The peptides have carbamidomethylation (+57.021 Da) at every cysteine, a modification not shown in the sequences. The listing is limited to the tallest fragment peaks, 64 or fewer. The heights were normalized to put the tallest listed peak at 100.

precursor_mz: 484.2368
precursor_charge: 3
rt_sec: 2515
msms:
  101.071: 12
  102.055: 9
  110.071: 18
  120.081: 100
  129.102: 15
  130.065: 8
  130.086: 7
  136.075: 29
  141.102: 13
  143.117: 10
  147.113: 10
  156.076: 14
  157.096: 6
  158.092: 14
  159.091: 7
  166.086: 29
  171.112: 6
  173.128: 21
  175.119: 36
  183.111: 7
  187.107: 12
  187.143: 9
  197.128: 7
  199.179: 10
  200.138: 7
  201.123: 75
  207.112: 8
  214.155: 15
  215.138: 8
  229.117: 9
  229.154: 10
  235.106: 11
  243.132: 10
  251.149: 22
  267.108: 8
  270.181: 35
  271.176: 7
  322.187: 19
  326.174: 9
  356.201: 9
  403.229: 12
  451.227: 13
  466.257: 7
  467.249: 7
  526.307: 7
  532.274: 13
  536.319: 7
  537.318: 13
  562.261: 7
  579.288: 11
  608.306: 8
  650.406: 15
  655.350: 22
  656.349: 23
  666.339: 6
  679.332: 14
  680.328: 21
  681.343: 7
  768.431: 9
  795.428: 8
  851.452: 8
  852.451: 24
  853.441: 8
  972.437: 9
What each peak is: 175.12 is y(1) | 322.19 is y(2) | 451.23 is y(3) | 579.29 is y(4) | 680.33 is y(5) | 972.44 is y(7) | 229.12 is b(2) | 608.31 is b(5) | 158.09 is y(1)-17 | 562.26 is y(4)-17 | 201.12 is a(2) | 101.07 is Imm-Q | 102.06 is Imm-E | 110.07 is Imm-H | 120.08 is Imm-F | 136.08 is Imm-Y
Matches:
  DILHEYTQEFR	99%
Modified residues: none
Calculated mass: 1449.6888 Da
Mass error: -0.2 ppm
Share of listed intensity explained: 41%
Bonds covered: 8 of 10
Stretches of unproven order: D1-I2, L3-H4

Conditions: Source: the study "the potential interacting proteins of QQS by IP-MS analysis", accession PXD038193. The sample material stems from Arabidopsis thaliana. Anthers at flower stages 12-15 were collected; proteins were immunoprecipitated via the FLAG or GFP tag and analysed by LC-MS/MS on an LTQ instrument. Conditions of this sample: material: anthers; time: flower stage 12-15; genotype: QQS overexpression (35S:QQS-Flag); extract: anti-FLAG immunoprecipitation. Enzyme: trypsin. Acquisition: HCD on LTQ.